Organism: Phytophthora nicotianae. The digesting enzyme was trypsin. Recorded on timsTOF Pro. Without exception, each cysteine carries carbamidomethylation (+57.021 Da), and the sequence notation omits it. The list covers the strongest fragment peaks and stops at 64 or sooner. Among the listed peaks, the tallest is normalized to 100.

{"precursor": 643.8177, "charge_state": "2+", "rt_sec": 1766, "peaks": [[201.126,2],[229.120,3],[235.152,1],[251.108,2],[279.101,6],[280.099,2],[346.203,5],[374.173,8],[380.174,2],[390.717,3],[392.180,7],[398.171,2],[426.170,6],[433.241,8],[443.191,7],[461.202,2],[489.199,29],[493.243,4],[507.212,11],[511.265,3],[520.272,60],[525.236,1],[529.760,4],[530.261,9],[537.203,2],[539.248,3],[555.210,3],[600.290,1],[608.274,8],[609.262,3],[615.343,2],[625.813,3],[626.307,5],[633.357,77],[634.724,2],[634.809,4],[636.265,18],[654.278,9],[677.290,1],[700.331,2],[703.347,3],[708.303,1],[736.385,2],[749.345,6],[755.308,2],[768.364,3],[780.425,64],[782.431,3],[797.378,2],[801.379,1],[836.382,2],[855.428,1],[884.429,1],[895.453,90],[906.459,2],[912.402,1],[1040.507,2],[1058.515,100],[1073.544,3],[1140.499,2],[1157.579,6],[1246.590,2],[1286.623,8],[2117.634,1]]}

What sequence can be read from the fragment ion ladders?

A neutral mass of 1285.621 Da follows from the precursor at m/z 643.8177 with charge 2+.

Starting from water plus a proton (19.018), the y series reads from the C-terminus:
y? 346.203: +327.185 = a gap of unknown composition
y? 433.241: +87.038 = S
y? 520.272: +87.031 = S
y? 633.357: +113.085 = L/I
y? 780.425: +147.068 = F
y? 895.453: +115.028 = D
y? 1058.515: +163.062 = Y
y? 1157.579: +99.064 = V
MH+ exceeds the last y ion by 129.05, corresponding to E

b ladder as read from the N-terminus, with a proton (1.007) as the base:
b2 229.120: +228.113 = maybe D + L/I, or E + V, or M + P; order not shown
b3 392.180: +163.060 = Y
b4 507.212: +115.032 = D
b5 654.278: +147.066 = F

Reading, N- to C-terminus: EVYDFLSS<327.185> (unresolved stretches are given as masses). Any L could be I.

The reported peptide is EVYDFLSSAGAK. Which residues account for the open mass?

AGAK accounts for the 327.185 gap (calc. 327.191).
Calculated mass 1285.619 Da; observed 1285.621 Da.

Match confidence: 0.99
Peak labels: 346.203 (y4), 433.241 (y5), 520.272 (y6), 633.357 (y7), 780.425 (y8), 390.717 (y8 2+), 895.453 (y9), 1058.515 (y10), 529.760 (y10 2+), 1157.579 (y11), 229.120 (b2), 392.180 (b3), 507.212 (b4), 654.278 (b5), 615.343 (y7-H2O), 1040.507 (y10-H2O), 374.173 (b3-H2O), 489.199 (b4-H2O), 636.265 (b5-H2O), 749.345 (b6-H2O), 836.382 (b7-H2O), 201.126 (a2), 634.809 (precursor-H2O 2+), 1286.623 (precursor), 525.236 (internal VYDF), 539.248 (internal YDFL)